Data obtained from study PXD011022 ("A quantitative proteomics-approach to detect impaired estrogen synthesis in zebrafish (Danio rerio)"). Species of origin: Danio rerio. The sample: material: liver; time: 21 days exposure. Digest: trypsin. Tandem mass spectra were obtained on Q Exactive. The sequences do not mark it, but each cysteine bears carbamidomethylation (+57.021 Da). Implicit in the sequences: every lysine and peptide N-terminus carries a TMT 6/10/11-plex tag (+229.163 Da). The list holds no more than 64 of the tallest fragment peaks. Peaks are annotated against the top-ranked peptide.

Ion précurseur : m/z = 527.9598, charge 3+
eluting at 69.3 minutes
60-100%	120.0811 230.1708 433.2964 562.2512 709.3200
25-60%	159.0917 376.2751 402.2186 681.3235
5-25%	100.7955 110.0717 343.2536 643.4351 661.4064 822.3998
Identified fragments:
ion	m/z
y1	376.2751
y2	433.2964
y4	661.4064
b2	402.2186
b3	562.2512
b4	709.3200
b5	822.3998
a4	681.3235
immonium F	120.0811
intact tag	230.1708
Leading candidate: GDCFIVDLGK
Confidence: 0.99
Alternative assignments: n/a
Molecular formula: C65[13C]8H118N14[15N]2O20S
Monoisotopic mass: 1580.8638 Da
Matched intensity: 85%
Bonds covered: 7 of 9
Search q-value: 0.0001
Protein match: Macrophage-capping protein (scinlb, A5PMZ3)
Location: 157-166
Precursor neutral mass: 1580.858 Da
Order not fixed by the main ion series: G1-D2, D7-L8